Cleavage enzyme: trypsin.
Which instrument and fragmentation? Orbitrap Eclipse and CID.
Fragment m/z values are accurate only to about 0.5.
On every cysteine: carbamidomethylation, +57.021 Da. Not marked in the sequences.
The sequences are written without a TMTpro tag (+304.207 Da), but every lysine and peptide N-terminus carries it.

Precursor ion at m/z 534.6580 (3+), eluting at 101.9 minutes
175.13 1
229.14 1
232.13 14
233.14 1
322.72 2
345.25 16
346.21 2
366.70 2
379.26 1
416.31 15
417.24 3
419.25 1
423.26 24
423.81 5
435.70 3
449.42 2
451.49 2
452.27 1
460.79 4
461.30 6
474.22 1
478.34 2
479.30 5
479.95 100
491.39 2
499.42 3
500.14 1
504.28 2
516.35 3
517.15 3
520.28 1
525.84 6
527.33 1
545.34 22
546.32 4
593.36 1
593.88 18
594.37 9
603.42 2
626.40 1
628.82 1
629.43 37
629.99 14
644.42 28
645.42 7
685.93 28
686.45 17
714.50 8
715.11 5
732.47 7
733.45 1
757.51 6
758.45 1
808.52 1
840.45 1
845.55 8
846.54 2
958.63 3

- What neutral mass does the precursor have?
  1600.952 Da, calculated as (m/z − 1.00728) × 3.

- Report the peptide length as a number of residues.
  It contains 12 residues.

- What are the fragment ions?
  232.13	y2+
345.25	y3+
416.31	y4+
417.24	y4+ M+1
423.26	b5++
435.70	y8++
479.95	b6++
491.39	y9-H2O++
545.34	y5+
546.32	y5+ M+1
593.88	b8++
603.42	b3+
629.43	b9++
644.42	y6+
645.42	y6+ M+1
685.93	b10++
714.50	b4-H2O+ or b11++
732.47	b4+
733.45	b4+ M+1
757.51	y7+
758.45	y7+ M+1
845.55	b5+
846.54	b5+ M+1
958.63	b6+

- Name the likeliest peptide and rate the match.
  * QAVELLVEAIGR	99%